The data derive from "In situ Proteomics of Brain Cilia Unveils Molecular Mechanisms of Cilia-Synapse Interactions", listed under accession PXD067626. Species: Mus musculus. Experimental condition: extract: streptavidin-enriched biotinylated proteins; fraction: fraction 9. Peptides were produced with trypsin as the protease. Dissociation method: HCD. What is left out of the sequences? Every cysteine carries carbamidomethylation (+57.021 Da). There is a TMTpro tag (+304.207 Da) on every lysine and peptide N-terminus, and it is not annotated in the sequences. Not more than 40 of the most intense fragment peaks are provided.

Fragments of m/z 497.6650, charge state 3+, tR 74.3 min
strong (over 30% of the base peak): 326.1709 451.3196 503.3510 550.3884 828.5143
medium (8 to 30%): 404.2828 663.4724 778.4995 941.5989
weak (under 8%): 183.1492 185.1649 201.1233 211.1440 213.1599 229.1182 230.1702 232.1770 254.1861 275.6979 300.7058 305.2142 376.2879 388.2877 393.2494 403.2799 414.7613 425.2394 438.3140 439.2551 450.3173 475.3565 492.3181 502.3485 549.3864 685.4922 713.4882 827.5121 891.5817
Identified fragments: [(451.3196, "y1"), (550.3884, "y2"), (275.6979, "y2++"), (663.4724, "y3"), (778.4995, "y4"), (891.5817, "y5"), (404.2828, "b1"), (503.3510, "b2"), (713.4882, "b4"), (828.5143, "b5"), (941.5989, "b6"), (376.2879, "a1"), (475.3565, "a2"), (685.4922, "a4"), (183.1492, "int. PL-CO"), (185.1649, "int. LV-CO"), (201.1233, "int. LD-CO"), (211.1440, "int. PL"), (213.1599, "int. LV"), (229.1182, "int. LD"), (326.1709, "int. PLD"), (425.2394, "int. VPLD"), (439.2551, "int. PLDL"), (305.2142, "cleaved tag")]
Best match: VVPLDLVK
Estimated confidence: firm, 99%
Modifications: only the fixed ones; Molecular formula: C58[13C]14H125N11[15N]4O17; Calculated mass: 1489.9729 Da; Error: +0.2 ppm; Backbone bonds with an ion: 7 of 7; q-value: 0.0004; Precursor neutral mass: 1489.973 Da; Peptide ends: one end was not made by the enzyme; Order taken from the database: none